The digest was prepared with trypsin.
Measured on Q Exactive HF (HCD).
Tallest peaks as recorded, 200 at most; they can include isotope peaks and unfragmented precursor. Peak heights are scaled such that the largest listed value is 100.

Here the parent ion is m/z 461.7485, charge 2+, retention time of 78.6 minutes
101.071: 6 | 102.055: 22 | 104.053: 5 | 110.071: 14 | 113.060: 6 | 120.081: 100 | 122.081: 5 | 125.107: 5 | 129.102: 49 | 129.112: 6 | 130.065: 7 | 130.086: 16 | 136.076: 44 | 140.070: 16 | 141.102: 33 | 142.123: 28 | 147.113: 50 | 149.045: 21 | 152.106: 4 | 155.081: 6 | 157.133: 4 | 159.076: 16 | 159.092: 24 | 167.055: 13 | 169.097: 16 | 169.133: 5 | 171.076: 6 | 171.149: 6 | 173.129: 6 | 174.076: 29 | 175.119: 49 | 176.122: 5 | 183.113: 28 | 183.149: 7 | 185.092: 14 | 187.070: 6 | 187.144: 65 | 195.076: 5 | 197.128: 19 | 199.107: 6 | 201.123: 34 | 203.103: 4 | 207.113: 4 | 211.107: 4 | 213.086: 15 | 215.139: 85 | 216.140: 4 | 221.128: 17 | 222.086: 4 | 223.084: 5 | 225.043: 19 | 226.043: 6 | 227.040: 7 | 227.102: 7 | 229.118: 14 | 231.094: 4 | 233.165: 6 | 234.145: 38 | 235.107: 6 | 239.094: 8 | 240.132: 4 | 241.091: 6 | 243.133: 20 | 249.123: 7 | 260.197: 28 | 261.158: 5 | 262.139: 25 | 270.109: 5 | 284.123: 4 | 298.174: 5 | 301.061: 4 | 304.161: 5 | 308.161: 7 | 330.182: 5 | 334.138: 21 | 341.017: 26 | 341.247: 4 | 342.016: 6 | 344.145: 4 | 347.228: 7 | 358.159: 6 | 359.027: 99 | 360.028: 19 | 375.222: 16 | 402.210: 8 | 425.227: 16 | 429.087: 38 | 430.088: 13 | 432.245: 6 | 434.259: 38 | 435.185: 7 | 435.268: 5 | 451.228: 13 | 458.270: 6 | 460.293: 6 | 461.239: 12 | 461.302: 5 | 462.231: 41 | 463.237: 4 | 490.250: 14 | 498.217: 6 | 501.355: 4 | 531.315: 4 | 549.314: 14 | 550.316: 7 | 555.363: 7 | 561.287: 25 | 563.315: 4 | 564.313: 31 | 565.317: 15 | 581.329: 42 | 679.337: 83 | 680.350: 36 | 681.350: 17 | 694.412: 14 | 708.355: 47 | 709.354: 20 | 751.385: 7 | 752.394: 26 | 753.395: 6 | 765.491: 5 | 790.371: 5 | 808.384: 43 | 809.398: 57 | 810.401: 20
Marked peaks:
- y1+ +K, 147.11
- y2+ +D, 262.14
- y3+ +I, 375.22
- y4+ +D, 490.25
- y5+ +A, 561.29
- y6+ +F, 708.36
- y7+ +T, 809.40
- b2+ +IT, 215.14
- y1-H2O+, 129.10
- y1-NH3+, 130.09
- b2-H2O+, 197.13
- a2+, 187.14
- int. FAD, 334.14
- int. DID, 344.15
- int. TFAD, 435.19
- Imm-F, 120.08
- b2+ 13C, 216.14
- y6+ 13C, 709.35
- y7+ 13C, 810.40
Best candidate: ITFADIDK
Reliability: 0.99
Share of listed intensity explained: 30%
Cleavages seen: 7 of 7
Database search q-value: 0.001
Neutral mass: 921.482 Da
Stretches of unproven order: none
Apparently also in the isolation window: APAMFNIR [z=2] - b2+ 169.10, y1+ 175.12, b3+ 240.13, y4+ 549.31, y5+ 680.35, y6+ 751.39